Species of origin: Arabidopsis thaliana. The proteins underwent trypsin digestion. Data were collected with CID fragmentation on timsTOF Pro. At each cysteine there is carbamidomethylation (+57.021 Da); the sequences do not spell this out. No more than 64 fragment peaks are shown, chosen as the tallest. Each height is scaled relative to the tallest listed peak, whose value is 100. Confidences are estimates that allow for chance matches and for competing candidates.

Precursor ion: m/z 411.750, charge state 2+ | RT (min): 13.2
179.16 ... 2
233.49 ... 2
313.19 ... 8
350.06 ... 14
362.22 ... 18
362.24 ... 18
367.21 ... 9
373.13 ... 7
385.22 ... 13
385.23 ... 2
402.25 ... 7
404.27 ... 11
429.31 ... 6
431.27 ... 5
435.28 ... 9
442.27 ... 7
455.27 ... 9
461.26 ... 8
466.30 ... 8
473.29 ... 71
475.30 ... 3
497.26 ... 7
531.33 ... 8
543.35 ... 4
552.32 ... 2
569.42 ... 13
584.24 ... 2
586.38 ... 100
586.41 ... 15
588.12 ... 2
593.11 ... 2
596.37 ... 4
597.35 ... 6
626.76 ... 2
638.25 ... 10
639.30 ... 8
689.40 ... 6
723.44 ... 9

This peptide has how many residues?
Residues: 7.

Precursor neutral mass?
First m/z − 1.00728, then × 2: 821.485 Da.

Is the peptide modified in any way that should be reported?
No, none.

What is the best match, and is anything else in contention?
VHIAQVR
Confidence: near certain

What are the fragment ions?
313.19 is int IAQ, 362.22 is y6 2+, 402.25 is y3, 473.29 is y4, 586.38 is y5, 723.44 is y6

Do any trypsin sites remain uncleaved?
No, none.

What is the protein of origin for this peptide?
TSK-associating protein 1 (TSA1, F4ICX9), residues 640 to 646; it is shared, with other genes numbering 4.

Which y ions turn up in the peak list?
y3, y4, y5 and y6.

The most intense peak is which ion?
Ion y5 is the peak at m/z 586.38: the last 5 residues (IAQVR), charge 1+.